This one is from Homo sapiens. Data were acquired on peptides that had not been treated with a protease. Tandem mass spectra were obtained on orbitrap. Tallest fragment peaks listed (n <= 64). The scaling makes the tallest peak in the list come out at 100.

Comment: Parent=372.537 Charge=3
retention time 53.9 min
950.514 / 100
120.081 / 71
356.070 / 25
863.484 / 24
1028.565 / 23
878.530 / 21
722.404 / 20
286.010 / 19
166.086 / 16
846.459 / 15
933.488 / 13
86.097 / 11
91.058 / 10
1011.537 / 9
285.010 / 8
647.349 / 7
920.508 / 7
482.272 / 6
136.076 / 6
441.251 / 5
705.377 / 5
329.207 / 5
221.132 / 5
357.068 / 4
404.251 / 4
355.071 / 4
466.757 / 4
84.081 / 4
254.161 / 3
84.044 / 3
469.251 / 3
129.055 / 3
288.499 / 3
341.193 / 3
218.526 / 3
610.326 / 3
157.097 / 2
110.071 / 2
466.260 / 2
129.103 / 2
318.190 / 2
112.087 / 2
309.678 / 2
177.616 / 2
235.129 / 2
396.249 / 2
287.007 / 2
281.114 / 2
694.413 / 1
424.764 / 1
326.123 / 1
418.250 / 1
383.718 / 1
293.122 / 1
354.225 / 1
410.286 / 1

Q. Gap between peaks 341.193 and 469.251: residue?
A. Spacing 128.058 -> glutamine (Q), residue mass 128.059.

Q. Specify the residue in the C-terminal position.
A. Phenylalanine (F).

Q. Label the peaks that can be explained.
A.
  166.086 y1
  281.114 y2
  647.349 y5
  466.260 y7^2
  1028.565 y8
  341.193 b3
  469.251 b4
  235.129 b4^2
  722.404 b6
  418.250 b7^2
  950.514 b8
  1011.537 y8-NH3
  705.377 b6-NH3
  933.488 b8-NH3
  466.757 b8-H2O^2
  157.097 a2
  694.413 a6
  254.161 PR internal
  482.272 PRLD internal
  84.044 Imm-Q-NH3
  86.097 Imm-L/I
  112.087 Imm-R-NH3
  120.081 Imm-F

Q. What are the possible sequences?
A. SPRQPRLDF
How sure: firm, 99%

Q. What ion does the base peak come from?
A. m/z 950.514 corresponds to b8, i.e. the first 8 residues (SPRQPRLD), charge 1+.

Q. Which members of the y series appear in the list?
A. y1, y2, y5, y7 and y8.

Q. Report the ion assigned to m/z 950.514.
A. m/z 950.514: b8, the first 8 residues (SPRQPRLD), charge 1+.